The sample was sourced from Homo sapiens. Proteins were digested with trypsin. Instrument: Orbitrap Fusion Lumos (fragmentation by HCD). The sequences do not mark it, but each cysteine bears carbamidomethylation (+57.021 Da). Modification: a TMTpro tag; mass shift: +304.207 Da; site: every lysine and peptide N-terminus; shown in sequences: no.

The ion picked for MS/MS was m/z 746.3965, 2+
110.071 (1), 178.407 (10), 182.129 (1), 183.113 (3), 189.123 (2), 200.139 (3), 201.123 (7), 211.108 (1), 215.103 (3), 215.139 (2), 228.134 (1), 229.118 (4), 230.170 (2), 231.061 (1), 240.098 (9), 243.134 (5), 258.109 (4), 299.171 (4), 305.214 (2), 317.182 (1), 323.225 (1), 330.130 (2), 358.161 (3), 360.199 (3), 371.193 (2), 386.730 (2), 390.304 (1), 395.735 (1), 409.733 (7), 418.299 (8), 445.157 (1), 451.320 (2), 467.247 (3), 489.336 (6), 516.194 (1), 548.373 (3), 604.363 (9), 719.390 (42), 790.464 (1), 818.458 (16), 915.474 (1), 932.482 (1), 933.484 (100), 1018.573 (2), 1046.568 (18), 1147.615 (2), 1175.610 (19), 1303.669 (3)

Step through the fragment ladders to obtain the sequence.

The precursor appears at m/z 746.3965 with charge 2+; its neutral mass is 1490.778 Da.

b ladder, read from the N-terminal end, beginning with a proton (1.007):
b1 418.299: +417.292 = L/I with the terminal +304.21
b2 489.336: +71.037 = A
b3 604.363: +115.027 = D
b4 719.390: +115.027 = D
b5 818.458: +99.068 = V
b6 933.484: +115.026 = D
b7 1046.568: +113.084 = L/I
b8 1175.610: +129.042 = E
b9 1303.669: +128.059 = Q
End of the b ladder to MH+ - H2O: 170.11 = tentatively A + V, or G + L/I, order unknown

These singly charged ions give only part of the sequence: LADDVDLEQ[gap 170.11]. Leu and Ile weigh the same, so both are written L.

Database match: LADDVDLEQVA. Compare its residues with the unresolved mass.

170.11: VA, 170.106 by calculation
Total: 1490.779 Da calculated, 1490.778 Da from the precursor.

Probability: 99%
Peak assignments:
m/z 189.12: y_2
m/z 200.14: int QV-CO
m/z 201.12: int DL-CO
m/z 215.10: int DV
m/z 215.14: int LE-CO
m/z 228.13: int QV
m/z 229.12: int DL
m/z 231.06: int DD
m/z 240.10: int EQ-H2O
m/z 243.13: int LE
m/z 258.11: int EQ
m/z 299.17: y_3-H2O
m/z 305.21: cleaved tag
m/z 317.18: y_3
m/z 330.13: int DDV
m/z 358.16: int DLE
m/z 371.19: int LEQ
m/z 390.30: a_1
m/z 418.30: b_1
m/z 445.16: int DDVD
m/z 489.34: b_2
m/z 604.36: b_3
m/z 719.39: b_4
m/z 790.46: a_5
m/z 818.46: b_5
m/z 915.47: b_6-H2O
m/z 933.48: b_6
m/z 1018.57: a_7
m/z 1046.57: b_7
m/z 1147.62: a_8
m/z 1175.61: b_8
m/z 1303.67: b_9